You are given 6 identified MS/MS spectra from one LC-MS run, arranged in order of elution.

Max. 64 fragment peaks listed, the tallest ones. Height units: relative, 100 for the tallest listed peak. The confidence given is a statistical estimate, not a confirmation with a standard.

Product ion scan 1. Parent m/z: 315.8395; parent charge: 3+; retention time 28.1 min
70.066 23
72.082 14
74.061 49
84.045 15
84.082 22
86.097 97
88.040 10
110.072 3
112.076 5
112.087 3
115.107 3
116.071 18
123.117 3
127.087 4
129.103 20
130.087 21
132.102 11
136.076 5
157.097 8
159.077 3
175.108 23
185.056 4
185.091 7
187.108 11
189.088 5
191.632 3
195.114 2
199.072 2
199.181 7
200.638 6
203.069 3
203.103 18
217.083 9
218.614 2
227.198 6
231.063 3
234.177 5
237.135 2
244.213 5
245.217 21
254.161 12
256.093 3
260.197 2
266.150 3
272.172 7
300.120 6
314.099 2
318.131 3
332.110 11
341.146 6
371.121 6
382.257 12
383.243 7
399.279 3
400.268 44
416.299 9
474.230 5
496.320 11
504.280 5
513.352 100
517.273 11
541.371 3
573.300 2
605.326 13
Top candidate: TTDDPRKL, 99%
Modifications: none; Precursor mass error: +4.2 ppm; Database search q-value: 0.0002
Fragment annotation: 132.102 y1; 260.197 y2; 416.299 y3; 513.352 y4; 203.103 b2; 318.131 b3; 496.320 y4-NH3; 185.091 b2-H2O; 300.120 b3-H2O; 74.061 a1; 175.108 a2; 189.088 int. TD-CO; 199.072 int. TD-H2O; 217.083 int. TD; 231.063 int. DD; 254.161 int. PR; 314.099 int. TDD-H2O; 332.110 int. TDD; 382.257 int. PRK; 70.066 imm P; 84.082 imm K-NH3; 86.097 imm L/I; 88.040 imm D; 112.087 imm R-NH3

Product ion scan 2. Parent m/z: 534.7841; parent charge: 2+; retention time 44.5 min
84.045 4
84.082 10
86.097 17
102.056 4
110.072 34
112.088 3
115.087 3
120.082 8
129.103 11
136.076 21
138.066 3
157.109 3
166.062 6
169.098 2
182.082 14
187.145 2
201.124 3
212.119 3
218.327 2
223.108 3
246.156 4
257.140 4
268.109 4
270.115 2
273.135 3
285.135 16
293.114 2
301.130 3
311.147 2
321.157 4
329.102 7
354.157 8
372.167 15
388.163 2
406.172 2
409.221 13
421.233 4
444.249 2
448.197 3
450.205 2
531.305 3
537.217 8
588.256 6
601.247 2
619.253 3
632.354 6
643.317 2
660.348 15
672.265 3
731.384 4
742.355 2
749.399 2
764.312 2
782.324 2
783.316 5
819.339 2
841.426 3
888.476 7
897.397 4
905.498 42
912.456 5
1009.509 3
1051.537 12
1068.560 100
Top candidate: RAVGFEARY, 99%
Modifications: none; Precursor mass error: +2.3 ppm; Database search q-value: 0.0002
Fragment annotation: 182.082 y1; 409.221 y3; 742.355 y6; 841.426 y7; 912.456 y8; 531.305 b5; 660.348 b6; 731.384 b7; 444.249 b8^2; 321.157 y2-NH3; 643.317 b6-NH3; 632.354 a6; 1068.560 precursor; 84.045 imm E-H2O; 102.056 imm E; 112.088 imm R-NH3; 120.082 imm F; 136.076 imm Y

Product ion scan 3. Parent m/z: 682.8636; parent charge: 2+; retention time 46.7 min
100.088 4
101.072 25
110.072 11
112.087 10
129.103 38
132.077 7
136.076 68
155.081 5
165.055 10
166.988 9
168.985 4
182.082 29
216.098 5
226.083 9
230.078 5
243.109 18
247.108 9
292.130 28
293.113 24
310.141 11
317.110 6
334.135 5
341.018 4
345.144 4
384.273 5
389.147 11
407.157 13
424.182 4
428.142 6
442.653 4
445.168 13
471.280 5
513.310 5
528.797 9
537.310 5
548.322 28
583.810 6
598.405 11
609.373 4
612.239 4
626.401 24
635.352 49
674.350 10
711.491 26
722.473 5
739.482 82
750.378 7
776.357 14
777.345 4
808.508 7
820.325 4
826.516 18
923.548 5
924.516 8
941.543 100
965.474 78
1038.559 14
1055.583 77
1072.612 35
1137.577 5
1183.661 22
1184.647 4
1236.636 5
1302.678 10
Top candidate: KVRELISDNQY, 99%
Modifications: none; Precursor mass error: +2.2 ppm; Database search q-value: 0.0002
Fragment annotation: 182.082 y1; 310.141 y2; 424.182 y3; 1236.636 y10; 384.273 b3; 513.310 b4; 626.401 b5; 739.482 b6; 826.516 b7; 941.543 b8; 471.280 b8^2; 1055.583 b9; 1183.661 b10; 292.130 y2-H2O; 293.113 y2-NH3; 407.157 y3-NH3; 609.373 b5-NH3; 808.508 b7-H2O; 923.548 b8-H2O; 924.516 b8-NH3; 1038.559 b9-NH3; 583.810 b10-NH3^2; 598.405 a5; 711.491 a6; 674.350 precursor-NH3^2; 230.078 int. DN; 243.109 int. NQ; 317.110 int. SDN; 445.168 int. SDNQ; 101.072 imm Q; 112.087 imm R-NH3; 136.076 imm Y

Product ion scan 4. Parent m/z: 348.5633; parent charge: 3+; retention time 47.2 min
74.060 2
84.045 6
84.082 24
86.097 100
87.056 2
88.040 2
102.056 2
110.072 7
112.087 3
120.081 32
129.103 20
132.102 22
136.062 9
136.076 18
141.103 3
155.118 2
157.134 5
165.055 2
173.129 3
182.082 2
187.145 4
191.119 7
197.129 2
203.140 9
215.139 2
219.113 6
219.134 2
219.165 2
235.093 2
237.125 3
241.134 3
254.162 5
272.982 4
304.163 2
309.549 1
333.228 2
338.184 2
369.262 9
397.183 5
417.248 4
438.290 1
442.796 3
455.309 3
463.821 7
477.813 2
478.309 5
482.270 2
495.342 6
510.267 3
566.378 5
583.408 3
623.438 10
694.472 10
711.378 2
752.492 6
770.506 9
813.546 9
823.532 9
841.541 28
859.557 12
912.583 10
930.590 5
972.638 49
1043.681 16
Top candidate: APRIKKFAI, 99%
Modifications: none; Precursor mass error: +2.8 ppm; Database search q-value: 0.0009
Fragment annotation: 132.102 y1; 203.140 y2; 478.309 y4; 972.638 y8; 438.290 b4; 566.378 b5; 694.472 b6; 841.541 b7; 912.583 b8; 823.532 b7-H2O; 141.103 a2; 813.546 a7; 1043.681 precursor; 191.119 int. FA-CO; 219.113 int. FA; 254.162 int. PR; 495.342 int. PRIK; 623.438 int. PRIKK; 770.506 int. PRIKKF; 84.082 imm K-NH3; 86.097 imm L/I; 112.087 imm R-NH3; 120.081 imm F

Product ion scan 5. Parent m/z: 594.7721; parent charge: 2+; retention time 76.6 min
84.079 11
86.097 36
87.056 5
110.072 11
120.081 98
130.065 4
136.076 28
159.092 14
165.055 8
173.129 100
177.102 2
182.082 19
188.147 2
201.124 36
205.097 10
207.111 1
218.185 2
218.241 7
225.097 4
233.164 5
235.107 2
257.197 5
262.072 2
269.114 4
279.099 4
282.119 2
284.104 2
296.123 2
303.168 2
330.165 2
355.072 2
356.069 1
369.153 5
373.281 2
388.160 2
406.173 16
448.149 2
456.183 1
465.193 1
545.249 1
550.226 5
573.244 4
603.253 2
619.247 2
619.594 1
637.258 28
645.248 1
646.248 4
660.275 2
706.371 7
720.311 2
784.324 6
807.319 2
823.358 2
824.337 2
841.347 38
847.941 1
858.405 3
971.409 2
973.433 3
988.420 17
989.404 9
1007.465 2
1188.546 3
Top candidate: SLFGFSGSHSY, 99%
Modifications: none; Precursor mass error: +4.1 ppm; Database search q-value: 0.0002
Fragment annotation: 182.082 y1; 269.114 y2; 406.173 y3; 550.226 y5; 637.258 y6; 784.324 y7; 841.347 y8; 988.420 y9; 201.124 b2; 1007.465 b10; 388.160 y3-H2O; 619.247 y6-H2O; 173.129 a2; 177.102 int. FG-CO; 205.097 int. FG; 207.111 int. FS-CO; 225.097 int. SH; 235.107 int. FS; 282.119 int. GSH; 369.153 int. SGSH; 86.097 imm L/I; 110.072 imm H; 120.081 imm F; 136.076 imm Y

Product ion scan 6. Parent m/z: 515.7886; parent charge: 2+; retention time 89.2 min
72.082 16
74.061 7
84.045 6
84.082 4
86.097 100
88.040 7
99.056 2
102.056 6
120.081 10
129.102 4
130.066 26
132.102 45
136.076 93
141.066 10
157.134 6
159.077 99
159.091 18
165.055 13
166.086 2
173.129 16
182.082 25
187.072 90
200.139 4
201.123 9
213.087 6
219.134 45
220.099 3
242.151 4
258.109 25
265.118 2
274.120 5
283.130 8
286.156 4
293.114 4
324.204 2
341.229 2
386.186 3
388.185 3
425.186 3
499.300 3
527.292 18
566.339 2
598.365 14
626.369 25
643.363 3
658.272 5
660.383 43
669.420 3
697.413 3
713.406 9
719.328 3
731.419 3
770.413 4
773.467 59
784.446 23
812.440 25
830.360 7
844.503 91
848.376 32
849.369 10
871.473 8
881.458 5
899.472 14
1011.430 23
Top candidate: DAAIRVWSL, 99%
Modifications: none; Precursor mass error: +1.9 ppm; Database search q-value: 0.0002
Fragment annotation: 132.102 y1; 219.134 y2; 660.383 y5; 773.467 y6; 844.503 y7; 187.072 b2; 258.109 b3; 527.292 b5; 626.369 b6; 812.440 b7; 899.472 b8; 201.123 y2-H2O; 643.363 y5-NH3; 881.458 b8-H2O; 88.040 a1; 159.077 a2; 499.300 a5; 598.365 a6; 784.446 a7; 871.473 a8; 274.120 int. WS; 286.156 int. VW; 341.229 int. AIR; 72.082 imm V; 86.097 imm L/I; 159.091 imm W

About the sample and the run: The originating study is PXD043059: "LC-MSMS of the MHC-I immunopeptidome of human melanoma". Taxonomy: Homo sapiens. Sample details: extract: MHC class I immunoprecipitated peptides. Peptides analyzed as is, no protease digest. The instrument used was orbitrap.